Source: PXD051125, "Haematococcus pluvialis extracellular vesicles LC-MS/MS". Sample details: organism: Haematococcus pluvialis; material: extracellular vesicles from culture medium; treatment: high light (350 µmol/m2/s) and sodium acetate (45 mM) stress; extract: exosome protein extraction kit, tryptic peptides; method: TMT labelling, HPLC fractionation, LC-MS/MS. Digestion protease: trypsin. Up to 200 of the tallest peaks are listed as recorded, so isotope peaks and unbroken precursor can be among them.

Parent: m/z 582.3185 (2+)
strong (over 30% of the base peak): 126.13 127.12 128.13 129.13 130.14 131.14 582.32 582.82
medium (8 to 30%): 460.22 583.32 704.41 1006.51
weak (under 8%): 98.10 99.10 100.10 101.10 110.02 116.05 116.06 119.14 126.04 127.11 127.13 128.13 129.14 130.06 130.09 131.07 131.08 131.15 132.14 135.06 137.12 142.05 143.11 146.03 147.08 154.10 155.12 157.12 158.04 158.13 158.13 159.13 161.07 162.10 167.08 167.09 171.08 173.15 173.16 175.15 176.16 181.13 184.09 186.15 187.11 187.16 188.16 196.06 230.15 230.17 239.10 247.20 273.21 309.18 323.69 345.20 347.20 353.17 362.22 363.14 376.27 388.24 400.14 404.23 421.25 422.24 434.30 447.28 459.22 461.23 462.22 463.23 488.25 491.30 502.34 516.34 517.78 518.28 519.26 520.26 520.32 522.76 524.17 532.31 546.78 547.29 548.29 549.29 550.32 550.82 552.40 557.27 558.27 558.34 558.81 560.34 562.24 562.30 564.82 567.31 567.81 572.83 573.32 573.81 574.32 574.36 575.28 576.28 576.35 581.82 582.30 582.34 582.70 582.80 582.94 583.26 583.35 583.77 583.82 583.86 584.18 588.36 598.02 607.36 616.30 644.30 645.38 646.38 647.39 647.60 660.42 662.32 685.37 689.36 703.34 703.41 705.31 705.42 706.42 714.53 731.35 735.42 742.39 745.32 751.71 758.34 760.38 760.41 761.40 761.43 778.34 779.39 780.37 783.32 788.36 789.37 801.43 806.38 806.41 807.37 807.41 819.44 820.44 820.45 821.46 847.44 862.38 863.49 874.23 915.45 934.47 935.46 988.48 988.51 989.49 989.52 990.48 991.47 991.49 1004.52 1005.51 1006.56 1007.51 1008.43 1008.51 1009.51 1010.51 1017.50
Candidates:
1. (tmt)-DDPSSGK(tmt) | high
PTMs: a TMT 6/10/11-plex tag on the N-terminus and a TMT 6/10/11-plex tag on K7
Calculated mass: 1162.6236 Da
Share of listed intensity explained: 68%
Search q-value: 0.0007
Neutral mass: 1162.622 Da
Fragment matches:
ion	m/z
reporter	126.13
reporter	127.12
reporter	127.13
reporter	128.13
reporter	128.13
reporter	129.13
reporter	129.14
reporter	130.14
reporter	131.14
reporter	131.15
reporter 13C	132.14
whole tag	230.17
b_1	345.20
y_1	376.27
b_2	460.22
b_2 13C	461.23
y_3	520.32
b_3	557.27
precursor-H2O++	573.32
precursor-NH3++	573.81
precursor-NH3++ 13C	574.32
precursor++	582.32
y_4	607.36
b_4	644.30
y_5	704.41
y_5 13C	705.42
y_5 13C2	706.42
b_5	731.35
b_6	788.36
b_6 13C	789.37
y_6-H2O	801.43
y_6	819.44
y_6 13C	820.44